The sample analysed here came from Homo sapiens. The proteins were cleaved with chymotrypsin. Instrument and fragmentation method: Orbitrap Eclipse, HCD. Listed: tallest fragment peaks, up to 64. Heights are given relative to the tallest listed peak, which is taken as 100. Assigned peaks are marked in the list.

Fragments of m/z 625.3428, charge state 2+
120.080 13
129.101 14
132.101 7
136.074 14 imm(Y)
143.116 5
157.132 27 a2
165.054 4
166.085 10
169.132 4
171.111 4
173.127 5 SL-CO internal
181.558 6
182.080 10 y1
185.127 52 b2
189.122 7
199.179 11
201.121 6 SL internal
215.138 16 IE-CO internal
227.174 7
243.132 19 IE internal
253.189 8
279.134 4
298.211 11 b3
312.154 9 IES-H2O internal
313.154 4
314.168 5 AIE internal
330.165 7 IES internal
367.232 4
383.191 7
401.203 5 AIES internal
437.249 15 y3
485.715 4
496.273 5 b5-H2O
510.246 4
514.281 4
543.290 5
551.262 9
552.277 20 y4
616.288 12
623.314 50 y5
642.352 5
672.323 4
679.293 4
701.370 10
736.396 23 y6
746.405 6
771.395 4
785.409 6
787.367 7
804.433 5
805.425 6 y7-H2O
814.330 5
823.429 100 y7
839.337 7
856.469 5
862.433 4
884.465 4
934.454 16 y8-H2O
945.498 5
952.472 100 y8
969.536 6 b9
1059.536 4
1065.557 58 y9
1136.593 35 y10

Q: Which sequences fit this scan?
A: IAIESLADRVY
Reliability: 0.99

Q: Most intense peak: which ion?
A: The peak at m/z 952.472 is the ion y8, which here means the last 8 residues (ESLADRVY), charge 1+.

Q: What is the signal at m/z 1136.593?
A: That's y10 at m/z 1136.593, in other words the last 10 residues (AIESLADRVY), charge 1+.

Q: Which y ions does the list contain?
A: y1, y3, y4, y5, y6, y7, y8, y9 and y10.

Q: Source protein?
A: Tyrosine-protein kinase Mer (MERTK, Q12866), residues 767 to 777 (other genes whose proteins hold it: 1).